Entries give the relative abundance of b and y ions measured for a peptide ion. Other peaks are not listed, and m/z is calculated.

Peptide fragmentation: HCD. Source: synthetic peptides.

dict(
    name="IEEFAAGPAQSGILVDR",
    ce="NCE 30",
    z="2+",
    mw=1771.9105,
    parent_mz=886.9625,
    m_z=[175.119, 243.134, 290.146, 372.177, 389.214, 502.298, 590.282, 672.404, 759.436, 1055.584, 1112.606, 1183.643, 1254.680, 1401.749, 1530.791],
    rel_int=[15, 37, 11, 25, 7, 10, 10, 8, 23, 61, 100, 56, 31, 18, 8],
    label=["y(1)", "b(2)", "y(2)", "b(3)", "y(3)", "y(4)", "b(5)", "y(6)", "y(7)", "y(10)", "y(11)", "y(12)", "y(13)", "y(14)", "y(15)"]
)

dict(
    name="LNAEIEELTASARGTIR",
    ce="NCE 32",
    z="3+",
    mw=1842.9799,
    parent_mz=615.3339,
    m_z=[175.119, 228.134, 299.171, 380.725, 416.243, 428.214, 446.272, 466.767, 523.309, 587.831, 652.352, 708.894, 773.415, 808.934, 865.955],
    rel_int=[7, 27, 9, 1, 1, 6, 1, 6, 12, 24, 77, 87, 51, 100, 37],
    label=["y(1)", "b(2)", "b(3)", "y(7)++", "y(8)++", "b(4)", "y(4)", "y(9)++", "y(10)++", "y(11)++", "y(12)++", "y(13)++", "y(14)++", "y(15)++", "y(16)++"]
)

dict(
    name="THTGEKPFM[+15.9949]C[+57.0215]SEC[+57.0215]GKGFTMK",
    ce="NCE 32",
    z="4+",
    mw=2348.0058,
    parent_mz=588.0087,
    m_z=[147.113, 239.114, 278.153, 300.152, 340.162, 356.197, 464.723, 526.226, 565.905, 572.760, 583.291, 608.603, 651.617, 654.321, 670.624, 704.307, 768.407, 848.354, 898.442, 928.438],
    rel_int=[41, 100, 7, 14, 17, 12, 9, 8, 8, 15, 31, 7, 7, 6, 17, 53, 14, 33, 7, 9],
    label=["y(1)", "b(2)", "y(2)", "b(8)+++", "b(3)", "y(6)++", "y(8)++", "b(5)", "y(14)+++", "y(10)++", "y(5)", "y(15)+++", "y(16)+++", "b(6)", "y(17)+++", "y(18)+++", "y(7)", "y(14)++", "b(8)", "y(8)"]
)

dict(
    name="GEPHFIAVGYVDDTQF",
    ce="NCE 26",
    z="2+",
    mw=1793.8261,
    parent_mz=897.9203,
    m_z=[166.086, 187.071, 284.124, 294.145, 395.193, 421.183, 426.224, 454.735, 510.219, 536.267, 568.251, 585.801, 625.246, 643.314, 681.336, 700.828, 724.315, 751.352, 752.373, 804.888, 815.381, 851.441, 887.378, 908.462, 944.400, 1071.526, 1114.505, 1170.594, 1227.589, 1285.621, 1400.648, 1501.696, 1608.769, 1629.754],
    rel_int=[7, 4, 1, 65, 22, 11, 1, 2, 4, 14, 27, 11, 13, 7, 57, 17, 14, 42, 52, 14, 25, 100, 3, 27, 16, 55, 8, 49, 1, 16, 20, 28, 1, 1],
    label=["y(1)", "b(2)", "b(3)", "y(2)", "y(3)", "b(4)", "b(8)++", "b(9)++", "y(4)", "b(10)++", "b(5)", "b(11)++", "y(5)", "b(12)++", "b(6)", "b(13)++", "y(6)", "b(14)++", "b(7)", "y(14)++", "b(15)++", "b(8)", "y(7)", "b(9)", "y(8)", "b(10)", "y(10)", "b(11)", "y(11)", "b(12)", "b(13)", "b(14)", "y(14)", "b(15)"]
)

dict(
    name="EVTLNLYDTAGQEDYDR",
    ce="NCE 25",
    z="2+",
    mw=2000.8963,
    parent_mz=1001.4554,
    m_z=[175.119, 229.118, 290.146, 330.166, 443.250, 453.209, 557.293, 568.236, 666.771, 670.377, 697.279, 723.313, 780.334, 825.337, 833.440, 836.876, 882.359, 887.400, 948.467, 953.396, 1049.515, 1054.444, 1120.552, 1169.471, 1177.573, 1305.632, 1332.534, 1434.675, 1445.618, 1549.702, 1559.661, 1672.745, 1712.765, 1773.793],
    rel_int=[16, 18, 11, 42, 12, 19, 26, 21, 2, 39, 25, 2, 5, 12, 8, 6, 80, 8, 5, 40, 4, 45, 4, 81, 1, 1, 100, 1, 34, 1, 44, 6, 1, 5],
    label=["y(1)", "b(2)", "y(2)", "b(3)", "b(4)", "y(3)", "b(5)", "y(4)", "y(11)++", "b(6)", "y(5)", "y(12)++", "y(13)++", "y(6)", "b(7)", "y(14)++", "y(7)", "y(15)++", "b(8)", "y(8)", "b(9)", "y(9)", "b(10)", "y(10)", "b(11)", "b(12)", "y(11)", "b(13)", "y(12)", "b(14)", "y(13)", "y(14)", "b(15)", "y(15)"]
)

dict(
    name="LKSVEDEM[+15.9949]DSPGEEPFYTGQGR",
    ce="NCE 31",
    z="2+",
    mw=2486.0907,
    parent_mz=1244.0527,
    m_z=[175.119, 232.140, 242.186, 329.218, 360.199, 417.220, 518.268, 557.329, 672.356, 681.331, 801.399, 828.400, 925.453, 1054.495, 1063.461, 1064.457, 1150.493, 1183.538, 1240.559, 1337.612, 1424.644, 1539.671, 1562.653, 1686.706, 1815.749],
    rel_int=[7, 17, 19, 10, 5, 36, 43, 11, 23, 28, 8, 4, 100, 30, 26, 9, 10, 7, 12, 77, 47, 13, 10, 7, 5],
    label=["y(1)", "y(2)", "b(2)", "b(3)", "y(3)", "y(4)", "y(5)", "b(5)", "b(6)", "y(6)", "b(7)", "y(7)", "y(8)", "y(9)", "b(9)", "b(19)++", "b(10)", "y(10)", "y(11)", "y(12)", "y(13)", "y(14)", "b(14)", "y(15)", "y(16)"]
)

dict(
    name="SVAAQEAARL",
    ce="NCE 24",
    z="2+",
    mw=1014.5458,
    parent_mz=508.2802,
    m_z=[132.102, 187.108, 258.145, 288.203, 329.182, 344.193, 359.240, 379.711, 415.230, 430.277, 442.733, 457.241, 464.764, 559.320, 586.283, 657.320, 687.378, 728.357, 758.416, 829.453, 884.458, 928.521],
    rel_int=[1, 59, 37, 7, 17, 14, 10, 6, 30, 20, 19, 5, 3, 38, 4, 1, 44, 1, 40, 100, 2, 1],
    label=["y(1)", "b(2)", "b(3)", "y(2)", "b(4)", "y(6)++", "y(3)", "y(7)++", "y(8)++", "y(4)", "b(9)++", "b(5)", "y(9)++", "y(5)", "b(6)", "b(7)", "y(6)", "b(8)", "y(7)", "y(8)", "b(9)", "y(9)"]
)

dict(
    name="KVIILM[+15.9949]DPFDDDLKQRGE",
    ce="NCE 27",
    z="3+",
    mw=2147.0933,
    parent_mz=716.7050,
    m_z=[148.060, 228.171, 309.172, 341.255, 361.183, 365.714, 423.227, 454.339, 480.741, 489.242, 538.254, 567.423, 611.789, 617.337, 660.315, 709.847, 714.458, 717.828, 730.421, 791.346, 829.485, 845.448, 847.888, 904.430, 960.474, 960.972, 1010.506, 1075.501, 1188.633, 1319.623, 1434.650],
    rel_int=[13, 18, 4, 24, 6, 32, 15, 18, 20, 26, 5, 15, 2, 17, 100, 3, 4, 19, 8, 41, 26, 8, 63, 62, 8, 82, 28, 11, 6, 13, 3],
    label=["y(1)", "b(2)", "y(5)++", "b(3)", "y(3)", "y(6)++", "y(7)++", "b(4)", "y(8)++", "y(4)", "y(9)++", "b(5)", "y(10)++", "y(5)", "y(11)++", "b(12)++", "b(6)", "y(12)++", "y(6)", "y(13)++", "b(7)", "y(7)", "y(14)++", "y(15)++", "y(8)", "y(16)++", "y(17)++", "y(9)", "b(10)", "y(11)", "y(12)"]
)